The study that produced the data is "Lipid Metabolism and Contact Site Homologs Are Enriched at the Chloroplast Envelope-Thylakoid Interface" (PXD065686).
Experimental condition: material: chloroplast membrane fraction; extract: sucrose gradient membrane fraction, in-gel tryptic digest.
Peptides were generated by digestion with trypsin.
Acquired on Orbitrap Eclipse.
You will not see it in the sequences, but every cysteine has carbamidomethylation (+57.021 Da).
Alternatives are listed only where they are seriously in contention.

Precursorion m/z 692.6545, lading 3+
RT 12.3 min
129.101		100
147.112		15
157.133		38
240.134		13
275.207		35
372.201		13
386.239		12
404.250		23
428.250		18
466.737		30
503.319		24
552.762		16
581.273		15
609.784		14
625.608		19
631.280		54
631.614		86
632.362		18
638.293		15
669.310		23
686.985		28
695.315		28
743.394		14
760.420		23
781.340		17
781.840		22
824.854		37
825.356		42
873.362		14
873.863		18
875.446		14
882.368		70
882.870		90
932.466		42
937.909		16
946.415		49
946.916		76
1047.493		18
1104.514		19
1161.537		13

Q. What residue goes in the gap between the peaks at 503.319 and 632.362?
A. They sit 129.043 apart, and that matches glutamate (E) (residue mass 129.043).

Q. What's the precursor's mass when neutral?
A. 2074.942 Da, obtained as 3 × (m/z − 1.00728).

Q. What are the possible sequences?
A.
- ALKDSGDGGGGGGDGDQEVEKK 99%

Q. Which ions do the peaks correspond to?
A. y1-H2O 129.10, y1 147.11, a2 157.13, y2 275.21, y6-NH3^2 372.20, y3-H2O 386.24, y3 404.25, b4 428.25, y8^2 466.74, y4 503.32, y10^2 552.76, y11^2 581.27, y12^2 609.78, y20^3 631.28, y20^3 iso1 631.61, y5 632.36, y13^2 638.29, precursor-NH3^3 686.99, y15^2 695.32, y6-NH3 743.39, y6 760.42, y17^2 781.34, y17^2 iso1 781.84, y18^2 824.85, y18^2 iso1 825.36, y19-H2O^2 873.36, y19-NH3^2 873.86, y7 875.45, y19^2 882.37, y19^2 iso1 882.87, y8 932.47, y20-NH3^2 937.91, y20^2 946.42, y20^2 iso1 946.92, y9 1047.49, y10 1104.51, y11 1161.54